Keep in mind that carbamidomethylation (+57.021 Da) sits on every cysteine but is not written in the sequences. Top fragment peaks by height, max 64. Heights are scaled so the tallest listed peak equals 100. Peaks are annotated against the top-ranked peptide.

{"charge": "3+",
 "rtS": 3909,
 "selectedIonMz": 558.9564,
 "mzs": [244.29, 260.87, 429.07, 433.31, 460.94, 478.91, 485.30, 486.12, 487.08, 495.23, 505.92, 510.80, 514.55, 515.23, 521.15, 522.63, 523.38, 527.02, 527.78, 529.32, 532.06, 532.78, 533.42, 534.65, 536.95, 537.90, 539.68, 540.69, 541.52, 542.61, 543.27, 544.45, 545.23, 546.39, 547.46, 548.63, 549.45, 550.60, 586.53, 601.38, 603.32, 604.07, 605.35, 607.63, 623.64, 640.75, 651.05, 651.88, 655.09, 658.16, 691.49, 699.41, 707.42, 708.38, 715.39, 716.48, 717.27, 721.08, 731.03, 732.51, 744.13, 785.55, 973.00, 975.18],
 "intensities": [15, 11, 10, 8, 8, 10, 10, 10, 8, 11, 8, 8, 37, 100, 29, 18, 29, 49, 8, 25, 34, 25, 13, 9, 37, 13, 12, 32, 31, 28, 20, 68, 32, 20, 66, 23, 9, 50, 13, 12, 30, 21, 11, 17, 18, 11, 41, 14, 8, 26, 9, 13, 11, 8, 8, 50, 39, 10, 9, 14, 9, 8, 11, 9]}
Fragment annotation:
m/z 532.06: y4
m/z 536.95: b9^2
m/z 603.32: y5
m/z 607.63: y10^2
m/z 640.75: b11^2
m/z 651.05: y11^2
m/z 691.49: b12^2
m/z 716.48: y12^2
Sequence: DQMSHLFNVAHTLR[+6.0201]
Reliability: 0.98
Formula: C66[13C]6H113N23O21S
Theoretical neutral mass: 1673.8403 Da
Precursor error: +4.2 ppm
Intensity explained: 17%
Cleavages seen: 7 of 13
Measured neutral mass: 1673.847 Da
Residues the ladder does not order: D1-Q2, H5-V9, L13-R14

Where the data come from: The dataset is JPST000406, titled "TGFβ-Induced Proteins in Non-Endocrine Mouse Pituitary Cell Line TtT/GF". Taxon: Mus musculus. Conditions of this sample: strain: TtT/GF; material: cultured cells; silac mix: vehicle (light) and SB431542 TGFβ receptor I inhibitor (heavy); fraction: fraction 15. Digested with trypsin. MS used: LTQ Orbitrap. Fragments were measured at unit resolution, so match them within 0.5 m/z.